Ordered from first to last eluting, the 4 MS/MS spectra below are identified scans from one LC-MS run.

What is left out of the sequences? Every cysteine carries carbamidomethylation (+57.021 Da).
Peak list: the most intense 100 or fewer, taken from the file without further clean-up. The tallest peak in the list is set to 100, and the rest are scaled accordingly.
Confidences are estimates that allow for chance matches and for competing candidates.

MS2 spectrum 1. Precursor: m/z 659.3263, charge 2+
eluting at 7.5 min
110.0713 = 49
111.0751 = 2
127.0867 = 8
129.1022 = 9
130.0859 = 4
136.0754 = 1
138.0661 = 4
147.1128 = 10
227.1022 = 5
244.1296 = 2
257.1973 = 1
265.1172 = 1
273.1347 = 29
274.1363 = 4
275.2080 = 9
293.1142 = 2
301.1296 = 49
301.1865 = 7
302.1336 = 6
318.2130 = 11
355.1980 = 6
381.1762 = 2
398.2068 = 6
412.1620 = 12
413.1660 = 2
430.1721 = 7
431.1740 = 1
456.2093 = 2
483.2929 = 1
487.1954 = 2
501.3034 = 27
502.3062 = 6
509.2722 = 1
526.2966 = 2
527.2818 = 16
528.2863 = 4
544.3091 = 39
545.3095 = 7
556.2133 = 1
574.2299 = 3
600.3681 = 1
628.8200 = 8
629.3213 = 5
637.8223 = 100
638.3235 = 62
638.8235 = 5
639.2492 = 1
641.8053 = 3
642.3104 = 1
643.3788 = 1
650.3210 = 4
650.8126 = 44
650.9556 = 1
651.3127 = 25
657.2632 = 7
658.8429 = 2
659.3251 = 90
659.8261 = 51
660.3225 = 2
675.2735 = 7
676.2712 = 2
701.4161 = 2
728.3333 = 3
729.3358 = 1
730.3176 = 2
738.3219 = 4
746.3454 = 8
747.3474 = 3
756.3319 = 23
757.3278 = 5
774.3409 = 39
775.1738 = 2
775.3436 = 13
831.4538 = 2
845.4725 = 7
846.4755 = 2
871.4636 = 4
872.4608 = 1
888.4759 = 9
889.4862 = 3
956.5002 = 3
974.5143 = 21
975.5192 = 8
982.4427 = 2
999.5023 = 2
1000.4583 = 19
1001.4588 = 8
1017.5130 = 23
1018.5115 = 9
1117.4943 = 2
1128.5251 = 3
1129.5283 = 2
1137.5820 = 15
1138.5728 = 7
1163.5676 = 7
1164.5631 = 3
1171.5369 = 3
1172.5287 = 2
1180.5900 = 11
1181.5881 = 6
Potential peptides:
- HYEGSTVPEK(carb)K (confidence 0.90)
Calculated monoisotopic mass: 1316.6361 Da; Bond coverage: 9 of 10
Peak assignments: 659.3251 p(2+), 659.8261 p(2+)+i, 301.1296 b2, 110.0713 H immonium, 650.8126 p-17(2+), 544.3091 y4, 774.3409 b7, 273.1347 a2, 651.3127 p-17(2+)+i, 1017.5130 y9, 756.3319 b7-18, 527.2818 y4-17, 775.3436 b7+i, 412.1620 b3-18, 1180.5900 y10, 318.2130 y2, 147.1128 y1, 888.4759 y8, 129.1022 y1-18, 1018.5115 y9+i, 746.3454 a7, 1163.5676 y10-17, 675.2735 b6, 657.2632 b6-18, 301.1865 y2-17, 545.3095 y4+i, 430.1721 b3, 398.2068 internal PEK(carb), 1181.5881 y10+i, 302.1336 b2+i, 227.1022 internal PE, 871.4636 y8-17, 650.3210 p-18(2+), 274.1363 a2+i, 528.2863 y4-17+i, 130.0859 y1-17, 1164.5631 y10-17+i, 574.2299 b5, 1171.5369 b10, 889.4862 y8+i, 747.3474 a7+i, 999.5023 y9-18, 413.1660 b3-18+i, 660.3225 p(2+)+2i, 487.1954 b4, 293.1142 internal YE, 676.2712 b6+i, 831.4538 y7, 526.2966 y4-18, 111.0751 H immonium+i, 265.1172 internal YE-28, 872.4608 y8-17+i, 431.1740 b3+i, 136.0754 Y immonium, 556.2133 b5-18, 643.3788 y5

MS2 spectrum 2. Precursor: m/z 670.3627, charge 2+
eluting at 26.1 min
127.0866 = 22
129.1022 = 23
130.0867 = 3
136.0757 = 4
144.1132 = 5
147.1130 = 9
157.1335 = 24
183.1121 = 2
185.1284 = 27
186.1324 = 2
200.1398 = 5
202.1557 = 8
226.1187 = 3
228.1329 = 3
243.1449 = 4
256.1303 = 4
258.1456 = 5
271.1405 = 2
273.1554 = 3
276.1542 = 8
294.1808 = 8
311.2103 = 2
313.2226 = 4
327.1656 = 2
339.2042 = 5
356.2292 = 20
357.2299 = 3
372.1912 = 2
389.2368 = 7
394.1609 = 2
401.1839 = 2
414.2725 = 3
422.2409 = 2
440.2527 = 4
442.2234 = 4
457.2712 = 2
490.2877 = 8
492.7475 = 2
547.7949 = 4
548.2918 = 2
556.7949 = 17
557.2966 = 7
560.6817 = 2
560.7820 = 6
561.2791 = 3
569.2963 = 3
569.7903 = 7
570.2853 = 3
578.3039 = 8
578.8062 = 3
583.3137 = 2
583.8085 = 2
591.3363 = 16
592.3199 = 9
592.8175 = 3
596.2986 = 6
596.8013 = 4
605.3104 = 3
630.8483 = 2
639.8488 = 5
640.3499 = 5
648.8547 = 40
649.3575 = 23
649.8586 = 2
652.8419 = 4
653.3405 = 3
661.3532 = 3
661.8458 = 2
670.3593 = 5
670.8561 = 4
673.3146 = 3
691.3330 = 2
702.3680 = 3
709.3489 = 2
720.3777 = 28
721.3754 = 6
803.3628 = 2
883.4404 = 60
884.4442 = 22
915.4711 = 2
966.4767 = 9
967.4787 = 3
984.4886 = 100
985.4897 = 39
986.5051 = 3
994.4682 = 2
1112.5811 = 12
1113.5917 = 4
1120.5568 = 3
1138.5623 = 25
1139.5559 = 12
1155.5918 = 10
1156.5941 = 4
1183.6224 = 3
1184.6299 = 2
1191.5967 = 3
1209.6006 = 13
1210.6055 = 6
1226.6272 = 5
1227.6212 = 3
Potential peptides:
- LAK(carb)TYETTLEK (confidence 0.90)
Calculated monoisotopic mass: 1338.7031 Da; Bond coverage: 10 of 10
Peak assignments: 984.4886 y8, 883.4404 y7, 985.4897 y8+i, 720.3777 y6, 185.1284 b2, 1138.5623 y9-17, 157.1335 a2, 129.1022 y1-18, 884.4442 y7+i, 356.2292 b3, 591.3363 y5, 1209.6006 y10-17, 1139.5559 y9-17+i, 1155.5918 y9, 147.1130 y1, 966.4767 y8-18, 578.3039 y9(2+), 276.1542 y2, 490.2877 y4, 569.7903 y9-17(2+), 389.2368 y3, 721.3754 y6+i, 1210.6055 y10-17+i, 258.1456 y2-18, 339.2042 b3-17, 1226.6272 y10, 670.3593 p(2+), 440.2527 b4-17, 1156.5941 y9+i, 243.1449 internal AK(carb), 442.2234 y7(2+), 670.8561 p(2+)+i, 136.0757 Y immonium, 1227.6212 y10+i, 967.4787 y8-18+i, 273.1554 internal K(carb)T, 578.8062 y9(2+)+i, 569.2963 y9-18(2+), 702.3680 y6-18, 661.3532 p-18(2+), 130.0867 y1-17, 357.2299 b3+i, 661.8458 p-17(2+), 492.7475 y8(2+), 186.1324 b2+i, 394.1609 internal TYE

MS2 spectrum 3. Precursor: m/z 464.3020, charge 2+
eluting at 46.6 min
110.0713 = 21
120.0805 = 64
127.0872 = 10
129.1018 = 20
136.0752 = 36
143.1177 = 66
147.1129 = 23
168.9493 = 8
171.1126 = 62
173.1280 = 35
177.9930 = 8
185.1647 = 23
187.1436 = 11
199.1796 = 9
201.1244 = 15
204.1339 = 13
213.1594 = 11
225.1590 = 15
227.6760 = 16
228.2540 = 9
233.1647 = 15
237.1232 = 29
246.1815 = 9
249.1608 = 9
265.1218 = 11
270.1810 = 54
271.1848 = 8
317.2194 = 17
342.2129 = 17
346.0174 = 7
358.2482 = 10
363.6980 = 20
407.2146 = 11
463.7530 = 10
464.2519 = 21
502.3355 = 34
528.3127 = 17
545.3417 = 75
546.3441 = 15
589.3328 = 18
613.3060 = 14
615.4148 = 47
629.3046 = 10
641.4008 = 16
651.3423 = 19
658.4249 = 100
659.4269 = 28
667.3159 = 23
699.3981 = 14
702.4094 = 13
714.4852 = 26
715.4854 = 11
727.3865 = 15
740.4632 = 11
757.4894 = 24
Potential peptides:
- GLVLGK(carb)LGK (confidence 0.90)
Calculated monoisotopic mass: 926.5913 Da; Bond coverage: 6 of 8
Peak assignments: 658.4249 y6, 545.3417 y5, 143.1177 a2, 171.1126 b2, 270.1810 b3, 659.4269 y6+i, 757.4894 y7, 185.1647 internal LV-28, 147.1129 y1, 129.1018 y1-18, 528.3127 y5-17, 342.2129 internal LGK(carb), 317.2194 y3, 641.4008 y6-17, 546.3441 y5+i, 204.1339 y2, 213.1594 internal LV, 740.4632 y7-17, 271.1848 b3+i

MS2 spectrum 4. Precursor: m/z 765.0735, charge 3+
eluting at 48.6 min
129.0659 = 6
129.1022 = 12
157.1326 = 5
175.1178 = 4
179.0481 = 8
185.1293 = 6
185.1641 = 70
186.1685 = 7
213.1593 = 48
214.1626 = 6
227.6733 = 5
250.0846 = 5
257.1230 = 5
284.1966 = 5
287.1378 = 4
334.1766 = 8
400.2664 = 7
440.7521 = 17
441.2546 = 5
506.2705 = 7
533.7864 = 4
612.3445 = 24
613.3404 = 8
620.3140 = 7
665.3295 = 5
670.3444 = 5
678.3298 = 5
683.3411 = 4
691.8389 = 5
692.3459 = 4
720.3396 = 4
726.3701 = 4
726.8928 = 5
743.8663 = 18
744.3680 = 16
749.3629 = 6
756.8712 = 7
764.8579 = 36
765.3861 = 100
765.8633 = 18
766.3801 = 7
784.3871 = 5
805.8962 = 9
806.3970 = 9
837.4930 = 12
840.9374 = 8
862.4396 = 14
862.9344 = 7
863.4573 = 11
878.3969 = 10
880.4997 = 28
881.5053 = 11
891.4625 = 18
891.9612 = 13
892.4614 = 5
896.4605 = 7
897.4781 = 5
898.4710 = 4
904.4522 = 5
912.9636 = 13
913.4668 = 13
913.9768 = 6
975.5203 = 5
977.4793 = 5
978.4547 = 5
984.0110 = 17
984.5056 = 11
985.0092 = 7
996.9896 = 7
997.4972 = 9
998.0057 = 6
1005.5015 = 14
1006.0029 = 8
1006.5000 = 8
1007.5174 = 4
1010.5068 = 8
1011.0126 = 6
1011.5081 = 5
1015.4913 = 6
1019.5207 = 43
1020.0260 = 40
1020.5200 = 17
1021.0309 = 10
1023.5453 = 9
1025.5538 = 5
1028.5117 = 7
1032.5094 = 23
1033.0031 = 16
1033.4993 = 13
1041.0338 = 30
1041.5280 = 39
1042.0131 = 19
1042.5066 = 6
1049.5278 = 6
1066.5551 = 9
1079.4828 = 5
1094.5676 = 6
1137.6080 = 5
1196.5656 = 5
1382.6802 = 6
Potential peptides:
- VLAGQTLDINMAGEPK(carb)PDRPK (confidence 0.85)
Calculated monoisotopic mass: 2292.1896 Da; Bond coverage: 12 of 20
Peak assignments: 185.1641 a2, 213.1593 b2, 1041.5280 y19(2+)+i, 1041.0338 y19(2+), 880.4997 y7, 612.3445 y5, 1032.5094 y19-17(2+), 440.7521 y7(2+), 1033.0031 y19-17(2+)+i, 862.4396 y15(2+), 1005.5015 y18(2+), 1033.4993 y19-17(2+)+2i, 912.9636 y16(2+), 913.4668 y16(2+)+i, 129.1022 y1-18, 881.5053 y7+i, 863.4573 y7-17, 997.4972 y18-17(2+)+i, 805.8962 y14(2+), 806.3970 y14(2+)+i, 1066.5551 y9, 1006.5000 y18(2+)+2i, 1006.0029 y18(2+)+i, 996.9896 y18-17(2+), 862.9344 y15(2+)+i, 400.2664 y3, 186.1685 a2+i, 1382.6802 y12, 1049.5278 y9-17, 185.1293 internal LA, 214.1626 b2+i, 998.0057 y18-17(2+)+2i, 129.0659 internal AG, 157.1326 internal LA-28, 904.4522 y16-17(2+), 1025.5538 b10, 691.8389 y12(2+), 1137.6080 y10, 441.2546 y7(2+)+i, 284.1966 b3, 257.1230 internal AGQ, 533.7864 y9(2+), 692.3459 y12(2+)+i, 683.3411 y12-17(2+)

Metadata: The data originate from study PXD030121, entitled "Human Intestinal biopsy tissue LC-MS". The sample originates from Homo sapiens. Sample conditions: material: colon biopsy tissue; clinical group: severe ulcerative colitis; treatment: none (no infliximab history). enzyme=trypsin. Data were collected with HCD fragmentation on Orbitrap Exploris 480.